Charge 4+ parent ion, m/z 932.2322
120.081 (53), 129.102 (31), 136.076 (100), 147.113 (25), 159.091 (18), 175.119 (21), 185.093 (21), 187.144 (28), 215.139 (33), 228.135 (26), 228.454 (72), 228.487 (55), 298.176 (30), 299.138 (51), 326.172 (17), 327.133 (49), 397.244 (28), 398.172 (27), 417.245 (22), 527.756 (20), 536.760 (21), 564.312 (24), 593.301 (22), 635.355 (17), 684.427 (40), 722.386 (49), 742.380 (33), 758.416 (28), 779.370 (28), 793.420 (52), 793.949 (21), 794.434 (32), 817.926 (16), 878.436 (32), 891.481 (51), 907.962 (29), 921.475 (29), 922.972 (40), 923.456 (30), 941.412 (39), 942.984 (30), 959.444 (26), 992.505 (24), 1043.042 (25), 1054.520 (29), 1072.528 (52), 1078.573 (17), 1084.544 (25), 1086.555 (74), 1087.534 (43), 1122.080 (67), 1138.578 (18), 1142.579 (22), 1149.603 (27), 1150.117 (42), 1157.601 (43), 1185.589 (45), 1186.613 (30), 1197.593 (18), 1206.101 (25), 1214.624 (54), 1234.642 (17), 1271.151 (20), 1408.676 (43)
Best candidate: SPLVSGDESSLLLNAASTVARPVFTEYQASAFGNVK - 99%
Calculated mass: 3724.8948 Da
Precursor error: +1.3 ppm
Matched intensity: 50%
Bond coverage: 21 of 35
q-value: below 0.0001
Precursor neutral mass: 3724.900 Da
Assigned peaks:
120.081: immonium F
129.102: y1-H2O
136.076: immonium Y
147.113: y1
185.093: b2
228.135: int. LN
298.176: b3
397.244: b4
417.245: y4
564.312: y5
635.355: y6
722.386: y7
793.420: y8
921.475: y9
941.412: b10-H2O
942.984: y17++
959.444: b10
992.505: y18++
1043.042: y19++
1054.520: b11-H2O
1072.528: b11
1084.544: y10
1086.555: y20++
1122.080: y21++
1157.601: y22++
1185.589: b12
1206.101: y23-NH3++
1214.624: y23++
1271.151: y24++

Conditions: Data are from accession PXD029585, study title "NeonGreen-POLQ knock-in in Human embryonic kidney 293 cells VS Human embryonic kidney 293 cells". The sample comes from Homo sapiens. Recorded for this sample: strain: HEK-293T; material: nuclear extract; extract: mNeonGreen-Trap immunoprecipitation. The protease used was trypsin. Mass spectrometer: Orbitrap Exploris 480. Fragmentation method: HCD.